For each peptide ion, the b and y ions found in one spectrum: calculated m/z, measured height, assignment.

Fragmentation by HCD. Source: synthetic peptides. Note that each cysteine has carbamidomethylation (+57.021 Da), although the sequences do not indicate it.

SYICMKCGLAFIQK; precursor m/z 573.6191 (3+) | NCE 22
    147.113 ... 3.0% (y1)
    251.103 ... 34.0% (b2)
    275.171 ... 2.0% (y2)
    303.684 ... 1.0% (y5²⁺)
    364.187 ... 7.0% (b3)
    388.255 ... 3.0% (y3)
    468.752 ... 2.0% (y8²⁺)
    472.195 ... 1.0% (b7²⁺)
    524.217 ... 2.0% (b4)
    532.800 ... 4.0% (y9²⁺)
    535.324 ... 7.0% (y4)
    557.248 ... 3.0% (b9²⁺)
    592.767 ... 2.0% (b10²⁺)
    598.320 ... 13.0% (y10²⁺)
    606.361 ... 15.0% (y5)
    655.258 ... 1.0% (b5)
    678.335 ... 58.0% (y11²⁺)
    719.445 ... 2.0% (y6)
    734.877 ... 100.0% (y12²⁺)
    776.466 ... 4.0% (y7)
    816.409 ... 1.0% (y13²⁺)
    936.497 ... 5.0% (y8)
    1000.405 ... 2.0% (b8)
    1113.489 ... 1.0% (b9)

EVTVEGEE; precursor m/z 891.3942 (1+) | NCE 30
    148.060 ... 23.2% (y1)
    229.118 ... 46.3% (b2)
    277.103 ... 11.0% (y2)
    330.166 ... 100.0% (b3)
    334.124 ... 13.4% (y3)
    429.234 ... 25.6% (b4)
    463.167 ... 31.7% (y4)
    558.277 ... 7.3% (b5)
    562.235 ... 9.8% (y5)
    663.283 ... 9.8% (y6)

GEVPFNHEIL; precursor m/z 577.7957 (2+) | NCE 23
    132.102 ... 20.0% (y1)
    187.071 ... 38.0% (b2)
    245.186 ... 2.0% (y2)
    286.140 ... 27.0% (b3)
    435.229 ... 79.0% (y7²⁺)
    484.764 ... 20.0% (y8²⁺)
    511.287 ... 2.0% (y4)
    512.248 ... 13.0% (b9²⁺)
    772.399 ... 4.0% (y6)
    869.452 ... 100.0% (y7)
    910.405 ... 5.0% (b8)
    968.520 ... 6.0% (y8)
    1023.489 ... 28.0% (b9)

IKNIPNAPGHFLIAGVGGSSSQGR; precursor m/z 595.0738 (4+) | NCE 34
    175.119 ... 11.0% (y1)
    232.140 ... 15.0% (y2)
    242.186 ... 13.0% (b2)
    267.635 ... 4.0% (y5²⁺)
    311.151 ... 4.0% (y6²⁺)
    339.662 ... 1.0% (y7²⁺)
    356.229 ... 17.0% (b3)
    360.199 ... 18.0% (y3)
    397.221 ... 3.0% (b11³⁺)
    434.915 ... 3.0% (b12³⁺)
    447.231 ... 57.0% (y4)
    469.313 ... 13.0% (b4)
    496.289 ... 3.0% (b14³⁺)
    521.793 ... 9.0% (b10²⁺)
    534.263 ... 59.0% (y5)
    538.278 ... 4.0% (y12²⁺)
    567.326 ... 3.0% (b17³⁺)
    594.820 ... 7.0% (y13²⁺)
    595.327 ... 55.0% (b11²⁺)
    621.295 ... 31.0% (y6)
    644.355 ... 3.0% (b20³⁺)
    651.870 ... 41.0% (b12²⁺)
    673.365 ... 3.0% (b21³⁺)
    678.317 ... 38.0% (y7)
    708.411 ... 21.0% (b13²⁺)
    735.338 ... 100.0% (y8)
    743.930 ... 8.0% (b14²⁺)
    751.446 ... 5.0% (b7)
    755.401 ... 4.0% (y23³⁺)
    772.441 ... 44.0% (b15²⁺)
    821.975 ... 3.0% (b16²⁺)
    850.486 ... 3.0% (b17²⁺)
    891.428 ... 7.0% (y10)
    962.465 ... 4.0% (y11)
    1042.579 ... 3.0% (b10)
    1075.549 ... 11.0% (y12)
    1188.633 ... 2.0% (y13)
    1189.648 ... 2.0% (b11)
    1302.732 ... 3.0% (b12)

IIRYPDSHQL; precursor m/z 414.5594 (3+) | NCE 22
    132.102 ... 4.0% (y1)
    227.175 ... 4.0% (b2)
    260.160 ... 3.0% (y2)
    273.674 ... 2.0% (b4²⁺)
    348.669 ... 3.0% (y6²⁺)
    379.713 ... 3.0% (b6²⁺)
    383.277 ... 1.0% (b3)
    484.251 ... 6.0% (y4)
    491.759 ... 5.0% (b8²⁺)
    508.251 ... 52.0% (y8²⁺)
    546.340 ... 4.0% (b4)
    555.788 ... 9.0% (b9²⁺)
    564.793 ... 100.0% (y9²⁺)
    599.278 ... 4.0% (y5)
    696.331 ... 4.0% (y6)
    845.452 ... 2.0% (b7)

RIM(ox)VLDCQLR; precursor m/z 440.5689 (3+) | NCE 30
    175.119 ... 32.0% (y1)
    209.118 ... 31.0% (b3²⁺)
    270.192 ... 16.0% (b2)
    288.203 ... 18.0% (y2)
    288.650 ... 4.0% (y4²⁺)
    416.262 ... 17.0% (y3)
    417.228 ... 49.0% (b3)
    516.296 ... 100.0% (b4)
    576.292 ... 46.0% (y4)
    629.380 ... 11.0% (b5)
    691.319 ... 97.0% (y5)
    744.407 ... 9.0% (b6)
    804.403 ... 9.0% (y6)

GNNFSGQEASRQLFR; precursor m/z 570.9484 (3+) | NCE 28
    172.072 ... 12.0% (b2)
    175.119 ... 2.0% (y1)
    286.115 ... 7.0% (b3)
    403.735 ... 2.0% (y6²⁺)
    433.183 ... 3.0% (b4)
    439.254 ... 4.0% (y7²⁺)
    503.775 ... 6.0% (y8²⁺)
    567.804 ... 5.0% (y9²⁺)
    596.315 ... 51.0% (y10²⁺)
    639.831 ... 100.0% (y11²⁺)
    713.365 ... 38.0% (y12²⁺)
    770.387 ... 33.0% (y13²⁺)

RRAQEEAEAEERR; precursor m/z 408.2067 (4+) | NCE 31
    157.108 ... 3.0% (b2²⁺)
    166.114 ... 32.0% (y2²⁺)
    175.119 ... 26.0% (y1)
    230.635 ... 100.0% (y3²⁺)
    295.156 ... 2.0% (y4²⁺)
    321.178 ... 10.0% (b5²⁺)
    330.675 ... 49.0% (y5²⁺)
    331.220 ... 5.0% (y2)
    384.247 ... 61.0% (b3)
    385.699 ... 26.0% (b6²⁺)
    395.196 ... 12.0% (y6²⁺)
    421.217 ... 30.0% (b7²⁺)
    430.715 ... 36.0% (y7²⁺)
    460.263 ... 3.0% (y3)
    485.739 ... 62.0% (b8²⁺)
    485.903 ... 10.0% (b12³⁺)
    491.906 ... 40.0% (y12³⁺)
    495.236 ... 20.0% (y8²⁺)
    521.257 ... 17.0% (b9²⁺)
    559.757 ... 10.0% (y9²⁺)
    585.779 ... 51.0% (b10²⁺)
    650.300 ... 10.0% (b11²⁺)
    659.305 ... 7.0% (y11²⁺)